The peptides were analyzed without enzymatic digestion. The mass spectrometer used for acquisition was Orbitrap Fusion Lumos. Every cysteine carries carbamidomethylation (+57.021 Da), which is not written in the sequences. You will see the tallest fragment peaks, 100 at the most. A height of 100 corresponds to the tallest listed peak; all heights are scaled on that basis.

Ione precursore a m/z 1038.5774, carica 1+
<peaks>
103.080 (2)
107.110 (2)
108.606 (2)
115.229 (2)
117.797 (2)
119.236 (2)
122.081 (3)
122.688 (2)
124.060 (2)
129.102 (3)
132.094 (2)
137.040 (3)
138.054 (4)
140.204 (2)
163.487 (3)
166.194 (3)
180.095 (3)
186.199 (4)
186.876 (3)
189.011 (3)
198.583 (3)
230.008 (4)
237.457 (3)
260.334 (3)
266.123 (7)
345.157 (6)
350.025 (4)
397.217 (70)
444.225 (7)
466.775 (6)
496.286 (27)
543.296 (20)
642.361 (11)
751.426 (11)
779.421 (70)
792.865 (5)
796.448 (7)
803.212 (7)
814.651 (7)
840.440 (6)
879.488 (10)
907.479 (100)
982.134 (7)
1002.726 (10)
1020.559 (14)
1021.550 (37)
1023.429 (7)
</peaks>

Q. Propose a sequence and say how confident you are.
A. VVMNVVHQL (confident, 99%)

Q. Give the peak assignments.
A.
| m/z | ion |
|---|---|
| 266.123 | int(HQ) |
| 345.157 | int(VMN) |
| 397.217 | y3 |
| 444.225 | b4 |
| 496.286 | y4 |
| 543.296 | b5 |
| 642.361 | b6 |
| 751.426 | a7 |
| 779.421 | b7 |
| 840.440 | y7 |
| 879.488 | a8 |
| 907.479 | b8 |
| 1020.559 | p-H2O |
| 1021.550 | p-NH3 |

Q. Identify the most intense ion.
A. m/z 907.479 corresponds to b8, i.e. the first 8 residues (VVMNVVHQ), charge 1+.

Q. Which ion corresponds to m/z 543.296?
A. The signal at m/z 543.296 is annotated b5: the first 5 residues (VVMNV), charge 1+.

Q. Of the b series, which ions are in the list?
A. b4, b5, b6, b7 and b8.

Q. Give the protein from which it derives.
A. WASH complex subunit 4 (WASHC4, Q2M389, Homo sapiens), residues 157 to 165.